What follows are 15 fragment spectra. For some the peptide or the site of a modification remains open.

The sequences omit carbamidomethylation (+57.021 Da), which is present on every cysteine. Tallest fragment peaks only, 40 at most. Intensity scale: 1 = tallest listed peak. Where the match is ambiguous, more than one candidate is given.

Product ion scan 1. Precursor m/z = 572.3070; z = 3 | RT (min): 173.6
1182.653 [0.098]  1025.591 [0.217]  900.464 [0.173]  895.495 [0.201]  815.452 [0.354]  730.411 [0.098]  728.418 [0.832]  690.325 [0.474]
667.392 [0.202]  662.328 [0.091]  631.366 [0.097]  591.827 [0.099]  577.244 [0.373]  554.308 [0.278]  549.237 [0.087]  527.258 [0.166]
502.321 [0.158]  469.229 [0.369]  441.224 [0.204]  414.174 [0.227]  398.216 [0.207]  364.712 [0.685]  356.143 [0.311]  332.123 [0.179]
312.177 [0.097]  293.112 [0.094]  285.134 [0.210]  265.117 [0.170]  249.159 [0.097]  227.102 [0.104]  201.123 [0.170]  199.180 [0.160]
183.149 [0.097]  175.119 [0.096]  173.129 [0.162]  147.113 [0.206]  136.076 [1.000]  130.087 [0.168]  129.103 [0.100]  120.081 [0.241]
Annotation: 147.113: y(1) | 502.321: y(4) | 631.366: y(5) | 728.418: y(6) | 364.712: y(6)^2 | 815.452: y(7) | 1025.591: y(9) | 293.112: b(2) | 577.244: b(4) | 690.325: b(5) | 900.464: b(7) | 129.103: y(1)-H2O | 130.087: y(1)-NH3 | 265.117: a(2) | 662.328: a(5) | 173.129: internal LS-CO | 201.123: internal LS | 227.102: internal PE | 285.134: internal FH | 356.143: internal PEE | 398.216: internal FHL | 414.174: internal EFH | 469.229: internal PEEL | 527.258: internal EFHL | 120.081: F immonium | 136.076: Y immonium
Peptide: YEFHLPLSPEELLK
Chance of being right: 99%
Bonds covered: 8 of 13

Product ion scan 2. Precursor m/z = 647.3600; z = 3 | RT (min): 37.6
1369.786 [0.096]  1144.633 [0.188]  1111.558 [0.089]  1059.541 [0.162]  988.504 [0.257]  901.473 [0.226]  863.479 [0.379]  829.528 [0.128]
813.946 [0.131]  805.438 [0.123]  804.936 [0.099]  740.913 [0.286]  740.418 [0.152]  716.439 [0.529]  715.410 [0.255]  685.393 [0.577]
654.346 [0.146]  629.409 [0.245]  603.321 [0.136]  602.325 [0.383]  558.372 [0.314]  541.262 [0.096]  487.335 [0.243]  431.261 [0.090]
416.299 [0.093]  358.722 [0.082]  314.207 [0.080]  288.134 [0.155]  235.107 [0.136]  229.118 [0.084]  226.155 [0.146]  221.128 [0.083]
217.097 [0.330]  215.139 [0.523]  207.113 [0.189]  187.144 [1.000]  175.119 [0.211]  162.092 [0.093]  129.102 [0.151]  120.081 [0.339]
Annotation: 175.119: y(1) | 416.299: y(3) | 487.335: y(4) | 558.372: y(5) | 629.409: y(6) | 716.439: y(7) | 358.722: y(7)^2 | 829.528: y(8) | 1144.633: y(11) | 1369.786: y(13) | 685.393: y(13)^2 | 813.946: y(15)^2 | 863.479: y(16)^2 | 215.139: b(2) | 314.207: b(3) | 1111.558: b(10) | 740.418: y(14)-H2O^2 | 740.913: y(14)-NH3^2 | 804.936: y(15)-H2O^2 | 805.438: y(15)-NH3^2 | 187.144: a(2) | 226.155: internal PK | 229.118: internal VE | 541.262: internal PKGEE | 654.346: internal PKGEEL
Peptide: TLVEQPKGEELSAAAIKR
Chance of being right: 90%
Bonds covered: 11 of 17

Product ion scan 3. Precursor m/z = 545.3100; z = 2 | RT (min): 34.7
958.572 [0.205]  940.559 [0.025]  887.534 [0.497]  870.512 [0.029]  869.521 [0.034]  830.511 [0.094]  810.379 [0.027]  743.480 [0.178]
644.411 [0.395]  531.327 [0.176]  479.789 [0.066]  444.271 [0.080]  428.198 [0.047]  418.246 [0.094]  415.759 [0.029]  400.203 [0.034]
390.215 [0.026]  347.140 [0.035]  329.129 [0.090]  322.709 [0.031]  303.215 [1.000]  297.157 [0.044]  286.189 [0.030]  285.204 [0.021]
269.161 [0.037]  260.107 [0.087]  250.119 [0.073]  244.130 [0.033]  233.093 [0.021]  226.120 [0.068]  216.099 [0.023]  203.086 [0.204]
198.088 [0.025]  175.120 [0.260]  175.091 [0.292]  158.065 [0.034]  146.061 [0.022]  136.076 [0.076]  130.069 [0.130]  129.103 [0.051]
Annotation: 175.120: y(1) | 303.215: y(2) | 418.246: y(3) | 531.327: y(4) | 644.411: y(5) | 322.709: y(5)^2 | 743.480: y(6) | 830.511: y(7) | 415.759: y(7)^2 | 887.534: y(8) | 444.271: y(8)^2 | 958.572: y(9) | 479.789: y(9)^2 | 203.086: b(2) | 260.107: b(3) | 347.140: b(4) | 285.204: y(2)-H2O | 286.189: y(2)-NH3 | 869.521: y(8)-H2O | 870.512: y(8)-NH3 | 940.559: y(9)-H2O | 329.129: b(4)-H2O | 428.198: b(5)-H2O | 175.091: a(2) | 198.088: internal AGS-H2O | 216.099: internal AGS | 244.130: internal DK
Peptide: MAGSVLLDKR
Chance of being right: 99%
Bonds covered: 9 of 9

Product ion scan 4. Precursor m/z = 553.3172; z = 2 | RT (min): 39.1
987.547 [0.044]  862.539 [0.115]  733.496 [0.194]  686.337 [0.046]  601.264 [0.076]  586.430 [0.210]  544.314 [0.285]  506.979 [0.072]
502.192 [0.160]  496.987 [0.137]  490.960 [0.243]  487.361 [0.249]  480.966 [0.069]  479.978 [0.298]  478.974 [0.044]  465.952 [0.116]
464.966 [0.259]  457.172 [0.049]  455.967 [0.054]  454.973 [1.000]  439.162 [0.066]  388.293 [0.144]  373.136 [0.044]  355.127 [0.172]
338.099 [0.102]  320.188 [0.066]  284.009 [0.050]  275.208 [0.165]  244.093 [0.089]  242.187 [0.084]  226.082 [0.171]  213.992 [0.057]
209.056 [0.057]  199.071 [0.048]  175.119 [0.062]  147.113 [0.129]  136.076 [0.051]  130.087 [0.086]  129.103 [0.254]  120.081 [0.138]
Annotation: 147.113: y(1) | 275.208: y(2) | 388.293: y(3) | 487.361: y(4) | 586.430: y(5) | 733.496: y(6) | 862.539: y(7) | 244.093: b(2) | 373.136: b(3) | 129.103: y(1)-H2O | 130.087: y(1)-NH3 | 226.082: b(2)-H2O | 355.127: b(3)-H2O | 502.192: b(4)-H2O | 601.264: b(5)-H2O | 544.314: prec-H2O^2 | 242.187: internal LK | 120.081: F immonium
Peptide: ENEFVVLKK
Chance of being right: 99%
Bonds covered: 7 of 8

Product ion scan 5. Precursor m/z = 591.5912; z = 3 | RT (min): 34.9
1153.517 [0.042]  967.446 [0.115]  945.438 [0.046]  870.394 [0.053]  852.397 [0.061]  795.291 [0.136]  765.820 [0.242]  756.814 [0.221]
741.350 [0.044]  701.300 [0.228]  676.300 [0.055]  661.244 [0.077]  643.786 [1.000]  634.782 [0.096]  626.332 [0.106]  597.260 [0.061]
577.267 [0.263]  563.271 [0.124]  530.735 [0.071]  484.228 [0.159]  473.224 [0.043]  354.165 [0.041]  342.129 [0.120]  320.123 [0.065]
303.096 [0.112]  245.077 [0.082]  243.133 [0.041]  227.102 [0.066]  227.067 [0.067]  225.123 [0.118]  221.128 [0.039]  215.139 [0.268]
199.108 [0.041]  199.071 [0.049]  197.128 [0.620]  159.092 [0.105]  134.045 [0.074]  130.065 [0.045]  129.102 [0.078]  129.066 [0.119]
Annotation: 134.045: y(1) | 320.123: y(2) | 661.244: y(5) | 945.438: y(7) | 473.224: y(7)^2 | 530.735: y(8)^2 | 643.786: y(10)^2 | 701.300: y(11)^2 | 765.820: y(12)^2 | 243.133: b(2) | 634.782: y(10)-H2O^2 | 756.814: y(12)-H2O^2 | 225.123: b(2)-H2O | 354.165: b(3)-H2O | 215.139: a(2) | 199.108: internal PE-CO | 227.067: internal ED-H2O | 227.102: internal PE | 245.077: internal ED | 342.129: internal EDP | 159.092: W immonium
Peptide: EIEDPEDRKPEDWD
Chance of being right: 99%
Bonds covered: 8 of 13

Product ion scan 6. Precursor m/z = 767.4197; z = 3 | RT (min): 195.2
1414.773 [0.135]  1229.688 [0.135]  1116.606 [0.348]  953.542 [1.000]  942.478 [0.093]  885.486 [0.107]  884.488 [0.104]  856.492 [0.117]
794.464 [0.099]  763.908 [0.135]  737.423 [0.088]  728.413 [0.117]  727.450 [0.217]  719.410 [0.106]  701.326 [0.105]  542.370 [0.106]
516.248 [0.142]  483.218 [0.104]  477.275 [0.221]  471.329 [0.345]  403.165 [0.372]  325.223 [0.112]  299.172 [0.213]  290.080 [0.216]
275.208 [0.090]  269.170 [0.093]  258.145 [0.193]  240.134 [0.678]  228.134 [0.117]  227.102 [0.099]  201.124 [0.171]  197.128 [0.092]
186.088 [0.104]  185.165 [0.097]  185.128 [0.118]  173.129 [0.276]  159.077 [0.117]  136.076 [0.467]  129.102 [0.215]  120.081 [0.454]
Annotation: 275.208: y(2) | 471.329: y(4) | 542.370: y(5) | 727.450: y(7) | 856.492: y(8) | 953.542: y(9) | 477.275: y(9)^2 | 1116.606: y(10) | 1229.688: y(11) | 1414.773: y(13) | 885.486: y(16)^2 | 159.077: b(2) | 258.145: b(3) | 129.102: y(1)-H2O | 240.134: b(3)-H2O | 173.129: internal TV-CO | 185.128: internal AL | 186.088: internal NA | 197.128: internal PV | 201.124: internal TV | 227.102: internal PE | 228.134: internal IN | 290.080: internal CE | 299.172: internal INA | 325.223: internal PVK | 403.165: internal LCE | 483.218: internal PEGQA | 516.248: internal LCEL | 136.076: Y immonium
Peptide: GTVLCELINALYPEGQAPVKK
Chance of being right: 99%
Bonds covered: 12 of 20

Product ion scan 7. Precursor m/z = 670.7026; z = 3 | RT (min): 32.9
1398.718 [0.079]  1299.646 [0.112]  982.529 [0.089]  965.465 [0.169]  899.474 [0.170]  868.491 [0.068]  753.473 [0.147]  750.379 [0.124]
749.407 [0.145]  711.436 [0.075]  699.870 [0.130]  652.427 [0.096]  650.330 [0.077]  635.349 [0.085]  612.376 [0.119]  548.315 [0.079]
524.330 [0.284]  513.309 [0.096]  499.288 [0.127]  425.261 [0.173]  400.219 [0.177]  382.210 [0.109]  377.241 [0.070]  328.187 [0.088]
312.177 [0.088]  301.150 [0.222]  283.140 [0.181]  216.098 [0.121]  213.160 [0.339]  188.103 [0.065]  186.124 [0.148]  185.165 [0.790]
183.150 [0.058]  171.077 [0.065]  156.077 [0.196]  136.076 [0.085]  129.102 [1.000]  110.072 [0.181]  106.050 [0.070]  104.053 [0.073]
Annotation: 156.077: y(1) | 312.177: y(2) | 425.261: y(3) | 524.330: y(4) | 652.427: y(5) | 753.473: y(6) | 377.241: y(6)^2 | 868.491: y(7) | 982.529: y(8) | 1299.646: y(11) | 650.330: y(11)^2 | 1398.718: y(12) | 699.870: y(12)^2 | 749.407: y(13)^2 | 899.474: y(16)^2 | 213.160: b(2) | 328.187: b(3) | 513.309: b(5) | 612.376: b(6) | 711.436: b(7) | 185.165: a(2) | 186.124: internal GK | 188.103: internal TN-CO | 216.098: internal TN | 301.150: internal DGK | 400.219: internal VDGK | 110.072: H immonium
Peptide: IVDGKVVSETNDTKVLRH
Chance of being right: 99%
Bonds covered: 13 of 17

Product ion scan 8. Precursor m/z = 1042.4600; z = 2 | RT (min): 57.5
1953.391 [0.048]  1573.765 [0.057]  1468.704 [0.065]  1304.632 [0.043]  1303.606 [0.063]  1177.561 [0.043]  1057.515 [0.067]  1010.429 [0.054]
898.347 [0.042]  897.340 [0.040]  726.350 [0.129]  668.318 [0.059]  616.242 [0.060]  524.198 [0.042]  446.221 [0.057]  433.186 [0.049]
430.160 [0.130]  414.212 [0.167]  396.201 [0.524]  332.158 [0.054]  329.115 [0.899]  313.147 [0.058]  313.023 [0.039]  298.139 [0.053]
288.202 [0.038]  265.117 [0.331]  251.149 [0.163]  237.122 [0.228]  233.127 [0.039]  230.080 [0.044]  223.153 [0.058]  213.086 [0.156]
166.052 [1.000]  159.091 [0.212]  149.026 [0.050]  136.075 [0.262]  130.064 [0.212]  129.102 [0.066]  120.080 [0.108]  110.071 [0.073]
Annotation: 166.052: y(1) | 329.115: y(2) | 430.160: y(3) | 616.242: y(4) | 251.149: b(2) | 414.212: b(3) | 726.350: b(6) | 1057.515: b(9) | 265.117: y(2)-CH4SO | 396.201: b(3)-H2O | 1303.606: b(11)-H2O | 223.153: a(2) | 332.158: internal PYA | 110.071: H immonium | 120.080: F immonium | 136.075: Y immonium | 159.091: W immonium
Peptide: HLYPNTPYAYTFWTYM[+15.9949]
Chance of being right: 99%
Bonds covered: 8 of 15

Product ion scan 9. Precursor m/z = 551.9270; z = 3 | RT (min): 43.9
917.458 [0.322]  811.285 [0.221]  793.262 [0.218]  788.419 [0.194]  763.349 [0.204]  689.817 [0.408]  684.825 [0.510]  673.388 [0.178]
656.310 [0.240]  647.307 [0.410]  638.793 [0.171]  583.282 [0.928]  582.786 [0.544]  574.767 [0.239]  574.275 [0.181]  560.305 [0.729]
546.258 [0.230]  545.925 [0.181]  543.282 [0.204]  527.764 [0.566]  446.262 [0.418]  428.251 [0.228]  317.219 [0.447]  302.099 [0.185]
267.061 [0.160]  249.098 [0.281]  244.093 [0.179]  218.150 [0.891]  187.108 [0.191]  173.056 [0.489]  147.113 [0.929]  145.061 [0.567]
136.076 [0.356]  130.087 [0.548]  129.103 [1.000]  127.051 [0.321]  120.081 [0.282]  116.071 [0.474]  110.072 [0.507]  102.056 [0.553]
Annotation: 147.113: y(1) | 218.150: y(2) | 317.219: y(3) | 446.262: y(4) | 560.305: y(5) | 673.388: y(6) | 788.419: y(7) | 917.458: y(8) | 527.764: y(9)^2 | 656.310: y(11)^2 | 684.825: y(12)^2 | 129.103: y(1)-H2O | 130.087: y(1)-NH3 | 428.251: y(4)-H2O | 543.282: y(5)-NH3 | 582.786: y(10)-H2O^2 | 583.282: y(10)-NH3^2 | 647.307: y(11)-H2O^2 | 545.925: prec-H2O^3 | 546.258: prec-NH3^3 | 145.061: internal DG-CO | 173.056: internal DG | 244.093: internal NE | 302.099: internal DGE | 102.056: E immonium | 110.072: H immonium
Peptide: [+42.0106]-KDGEQHEDLNEVAK
Chance of being right: 90%
Bonds covered: 11 of 13

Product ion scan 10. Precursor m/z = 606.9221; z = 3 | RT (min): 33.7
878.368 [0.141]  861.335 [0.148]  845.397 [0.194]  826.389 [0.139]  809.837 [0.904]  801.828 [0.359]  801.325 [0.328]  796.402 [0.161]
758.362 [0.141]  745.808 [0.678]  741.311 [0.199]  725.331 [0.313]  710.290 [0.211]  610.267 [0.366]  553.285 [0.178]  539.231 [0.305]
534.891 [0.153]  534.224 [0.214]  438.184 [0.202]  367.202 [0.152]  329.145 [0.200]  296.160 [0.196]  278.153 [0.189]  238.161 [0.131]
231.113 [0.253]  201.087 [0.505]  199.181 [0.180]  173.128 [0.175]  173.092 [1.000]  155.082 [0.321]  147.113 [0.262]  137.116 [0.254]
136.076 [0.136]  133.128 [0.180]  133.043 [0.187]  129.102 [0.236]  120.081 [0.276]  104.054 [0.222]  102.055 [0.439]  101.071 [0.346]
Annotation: 147.113: y(1) | 278.153: y(2) | 438.184: y(3) | 539.231: y(4) | 610.267: y(5) | 741.311: y(6) | 710.290: y(11)^2 | 745.808: y(12)^2 | 809.837: y(13)^2 | 201.087: b(2) | 329.145: b(3) | 129.102: y(1)-H2O | 801.325: y(13)-NH3^2 | 173.092: a(2) | 101.071: Q immonium | 102.055: E immonium | 104.054: M immonium | 133.043: C(cam) immonium | 136.076: Y immonium | 801.828: y(13)-NH3^2+i
Peptide: AEQAERYDDMATCMK
Chance of being right: 99%
Bonds covered: 9 of 14

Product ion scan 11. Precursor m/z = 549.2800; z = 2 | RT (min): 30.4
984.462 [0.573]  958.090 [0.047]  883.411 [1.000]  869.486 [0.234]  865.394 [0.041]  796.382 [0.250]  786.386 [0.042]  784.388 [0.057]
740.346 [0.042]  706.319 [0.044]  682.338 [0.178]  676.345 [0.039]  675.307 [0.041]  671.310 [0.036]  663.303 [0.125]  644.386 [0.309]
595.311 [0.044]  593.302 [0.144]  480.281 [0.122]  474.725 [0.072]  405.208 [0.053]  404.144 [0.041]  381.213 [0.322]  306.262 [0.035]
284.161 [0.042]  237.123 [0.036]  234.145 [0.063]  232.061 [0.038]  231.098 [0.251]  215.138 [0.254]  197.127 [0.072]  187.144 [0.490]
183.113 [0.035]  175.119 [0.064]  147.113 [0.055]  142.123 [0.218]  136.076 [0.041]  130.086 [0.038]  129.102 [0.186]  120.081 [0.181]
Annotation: 147.113: y(1) | 234.145: y(2) | 381.213: y(3) | 480.281: y(4) | 595.311: y(5) | 682.338: y(6) | 796.382: y(7) | 883.411: y(8) | 984.462: y(9) | 215.138: b(2) | 129.102: y(1)-H2O | 130.086: y(1)-NH3 | 197.127: b(2)-H2O | 284.161: b(3)-H2O | 187.144: a(2) | 120.081: F immonium
Peptide: ITSNSDVFSK
Chance of being right: 99%
Bonds covered: 9 of 9

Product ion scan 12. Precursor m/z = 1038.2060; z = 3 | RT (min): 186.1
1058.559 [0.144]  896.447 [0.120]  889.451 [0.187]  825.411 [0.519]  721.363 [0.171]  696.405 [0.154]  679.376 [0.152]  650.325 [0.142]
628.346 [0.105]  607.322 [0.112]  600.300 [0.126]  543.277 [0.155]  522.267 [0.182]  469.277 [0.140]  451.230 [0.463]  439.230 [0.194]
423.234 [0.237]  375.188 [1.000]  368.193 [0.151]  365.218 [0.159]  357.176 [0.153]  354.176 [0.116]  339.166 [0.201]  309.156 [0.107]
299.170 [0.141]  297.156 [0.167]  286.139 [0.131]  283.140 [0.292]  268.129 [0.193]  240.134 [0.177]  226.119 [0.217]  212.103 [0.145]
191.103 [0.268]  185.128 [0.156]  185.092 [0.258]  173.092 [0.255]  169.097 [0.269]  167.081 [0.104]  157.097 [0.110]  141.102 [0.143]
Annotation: 191.103: y(2) | 375.188: y(4) | 543.277: y(6) | 600.300: y(7) | 825.411: y(10) | 896.447: y(11) | 185.128: b(2) | 469.277: b(5) | 696.405: b(7) | 173.092: y(2)-H2O | 357.176: y(4)-H2O | 679.376: b(7)-NH3 | 212.103: internal GGP | 226.119: internal GPA | 240.134: internal APA | 268.129: internal PST-H2O | 283.140: internal AGGP | 286.139: internal PST | 297.156: internal PAAG | 299.170: internal LAN | 368.193: internal PAAGA | 439.230: internal PAAGAA | 451.230: internal PAGGPA
Peptide: ALANVNIGSLICNVGAGGPAPAAGAAPAGGPAPSTA
Chance of being right: 90%
Bonds covered: 9 of 35

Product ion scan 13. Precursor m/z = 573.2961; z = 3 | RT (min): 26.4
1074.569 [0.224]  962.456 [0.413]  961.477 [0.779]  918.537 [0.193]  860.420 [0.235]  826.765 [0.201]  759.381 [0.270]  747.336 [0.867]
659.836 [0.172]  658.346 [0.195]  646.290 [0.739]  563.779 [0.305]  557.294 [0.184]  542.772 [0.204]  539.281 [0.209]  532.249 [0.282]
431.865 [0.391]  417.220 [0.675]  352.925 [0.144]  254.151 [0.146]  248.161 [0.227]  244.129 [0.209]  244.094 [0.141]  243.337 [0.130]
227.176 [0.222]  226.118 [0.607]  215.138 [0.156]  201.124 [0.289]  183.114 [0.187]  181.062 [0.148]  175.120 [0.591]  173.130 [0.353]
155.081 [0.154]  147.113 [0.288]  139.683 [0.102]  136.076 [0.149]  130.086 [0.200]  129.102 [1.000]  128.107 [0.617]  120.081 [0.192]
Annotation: 175.120: y(1) | 417.220: y(3) | 532.249: y(4) | 646.290: y(5) | 747.336: y(6) | 860.420: y(7) | 961.477: y(8) | 1074.569: y(9)
Peptide: TGN[+0.9840]KNKITITNDQNR
Chance of being right: 45%
Also possible: TGNKN[+0.9840]KITITNDQNR (prob. 40%)
Localization is not certain.

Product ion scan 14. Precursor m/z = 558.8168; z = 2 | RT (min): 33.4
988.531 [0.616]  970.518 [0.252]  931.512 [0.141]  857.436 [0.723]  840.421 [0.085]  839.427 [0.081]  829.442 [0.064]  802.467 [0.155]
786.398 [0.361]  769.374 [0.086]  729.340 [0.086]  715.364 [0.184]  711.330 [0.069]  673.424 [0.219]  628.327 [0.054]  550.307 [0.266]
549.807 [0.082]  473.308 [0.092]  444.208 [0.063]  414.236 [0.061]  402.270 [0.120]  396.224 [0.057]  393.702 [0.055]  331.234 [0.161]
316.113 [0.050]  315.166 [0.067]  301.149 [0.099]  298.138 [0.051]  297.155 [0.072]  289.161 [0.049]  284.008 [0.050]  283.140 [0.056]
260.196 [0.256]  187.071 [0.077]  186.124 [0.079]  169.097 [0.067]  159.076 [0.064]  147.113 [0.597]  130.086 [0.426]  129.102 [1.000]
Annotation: 147.113: y(1) | 260.196: y(2) | 331.234: y(3) | 402.270: y(4) | 473.308: y(5) | 673.424: y(7) | 802.467: y(8) | 931.512: y(9) | 988.531: y(10) | 186.124: b(2) | 315.166: b(3) | 444.208: b(4) | 715.364: b(7) | 786.398: b(8) | 393.702: b(8)^2 | 857.436: b(9) | 970.518: b(10) | 129.102: y(1)-H2O | 130.086: y(1)-NH3 | 169.097: b(2)-NH3 | 297.155: b(3)-H2O | 298.138: b(3)-NH3 | 769.374: b(8)-NH3 | 839.427: b(9)-H2O | 829.442: a(9) | 549.807: prec-H2O^2 | 550.307: prec-NH3^2 | 159.076: internal SA | 187.071: internal GE | 301.149: internal SAAA | 316.113: internal GEE
Peptide: KGEELSAAAIK
Chance of being right: 99%
Bonds covered: 9 of 10

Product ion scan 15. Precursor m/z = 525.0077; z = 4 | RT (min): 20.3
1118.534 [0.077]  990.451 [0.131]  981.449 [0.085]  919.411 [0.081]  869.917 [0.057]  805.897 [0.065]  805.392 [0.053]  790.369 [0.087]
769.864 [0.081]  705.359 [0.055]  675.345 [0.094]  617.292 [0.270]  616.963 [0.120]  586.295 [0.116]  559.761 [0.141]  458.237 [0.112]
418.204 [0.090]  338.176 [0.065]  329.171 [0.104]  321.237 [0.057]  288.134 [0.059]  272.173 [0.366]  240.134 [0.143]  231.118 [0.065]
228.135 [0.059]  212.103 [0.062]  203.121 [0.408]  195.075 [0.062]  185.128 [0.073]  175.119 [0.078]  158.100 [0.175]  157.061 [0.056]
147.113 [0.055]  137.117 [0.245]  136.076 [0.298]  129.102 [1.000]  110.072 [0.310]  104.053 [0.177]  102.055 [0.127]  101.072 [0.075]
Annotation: 418.204: y(3) | 675.345: y(5) | 338.176: y(5)^2 | 790.369: y(6) | 919.411: y(7) | 990.451: y(8) | 1118.534: y(9) | 705.359: y(11)^2 | 769.864: y(12)^2 | 805.392: y(13)^2 | 869.917: y(14)^2 | 231.118: b(2) | 329.171: y(5)-H2O^2 | 203.121: a(2) | 101.072: Q immonium | 102.055: E immonium | 104.053: M immonium | 136.076: Y immonium | 805.897: y(13)^2+i
Peptide: MVQEAEKYKAEDEKQRD
Chance of being right: 99%
Bonds covered: 11 of 16

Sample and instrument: This one is from Homo sapiens. Fragmentation was done with HCD.